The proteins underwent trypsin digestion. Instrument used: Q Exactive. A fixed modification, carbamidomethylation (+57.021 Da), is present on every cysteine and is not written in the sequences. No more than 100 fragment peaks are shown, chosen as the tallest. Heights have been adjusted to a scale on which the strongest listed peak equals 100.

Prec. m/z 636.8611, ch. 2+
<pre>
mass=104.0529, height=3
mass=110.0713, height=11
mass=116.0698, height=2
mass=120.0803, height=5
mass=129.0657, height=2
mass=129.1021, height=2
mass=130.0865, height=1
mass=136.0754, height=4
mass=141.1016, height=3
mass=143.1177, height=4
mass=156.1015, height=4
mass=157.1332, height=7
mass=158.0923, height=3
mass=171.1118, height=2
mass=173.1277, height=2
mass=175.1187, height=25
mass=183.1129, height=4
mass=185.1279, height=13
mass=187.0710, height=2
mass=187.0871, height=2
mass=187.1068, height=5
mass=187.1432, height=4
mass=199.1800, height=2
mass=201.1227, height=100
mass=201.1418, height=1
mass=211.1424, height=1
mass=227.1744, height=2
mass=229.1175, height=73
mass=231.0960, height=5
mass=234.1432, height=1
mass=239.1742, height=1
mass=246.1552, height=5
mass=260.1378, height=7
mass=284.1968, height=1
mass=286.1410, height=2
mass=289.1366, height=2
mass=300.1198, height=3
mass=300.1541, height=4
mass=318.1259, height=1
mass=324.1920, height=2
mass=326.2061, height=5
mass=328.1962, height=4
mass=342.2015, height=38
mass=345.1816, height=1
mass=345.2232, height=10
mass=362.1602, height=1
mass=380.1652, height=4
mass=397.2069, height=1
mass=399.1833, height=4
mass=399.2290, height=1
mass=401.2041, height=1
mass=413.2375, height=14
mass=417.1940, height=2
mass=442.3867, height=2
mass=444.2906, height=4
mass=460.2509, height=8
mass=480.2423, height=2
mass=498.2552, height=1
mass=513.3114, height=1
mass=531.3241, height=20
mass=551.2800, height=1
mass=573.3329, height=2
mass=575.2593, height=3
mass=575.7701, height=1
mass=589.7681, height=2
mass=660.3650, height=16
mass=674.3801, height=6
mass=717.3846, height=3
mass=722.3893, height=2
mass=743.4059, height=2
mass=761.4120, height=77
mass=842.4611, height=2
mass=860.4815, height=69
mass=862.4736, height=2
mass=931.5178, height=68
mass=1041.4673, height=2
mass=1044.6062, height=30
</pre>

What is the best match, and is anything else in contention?
DILAVTESVVAR (99%)

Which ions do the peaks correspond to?
- a2, 201.1227
- y7, 761.4120
- b2, 229.1175
- y8, 860.4815
- y9, 931.5178
- b3, 342.2015
- y10, 1044.6062
- y1, 175.1187
- y5, 531.3241
- y6, 660.3650
- b4, 413.2375
- int(LA), 185.1279
- y3, 345.2232
- int(LA-CO), 157.1332
- y2, 246.1552
- int(SV), 187.1068
- int(TE), 231.0960
- y3-NH3, 328.1962
- int(AV-CO), 143.1177
- y4, 444.2906
- y1-NH3, 158.0923
- int(TES-H2O), 300.1198
- int(VTES), 417.1940
- int(AV), 171.1118
- y7-H2O, 743.4059
- int(IL-CO), 199.1800
- b3-H2O, 324.1920
- int(IL), 227.1744
- int(AVTE), 401.2041
- int(TES), 318.1259
- y5-H2O, 513.3114
- int(LAV), 284.1968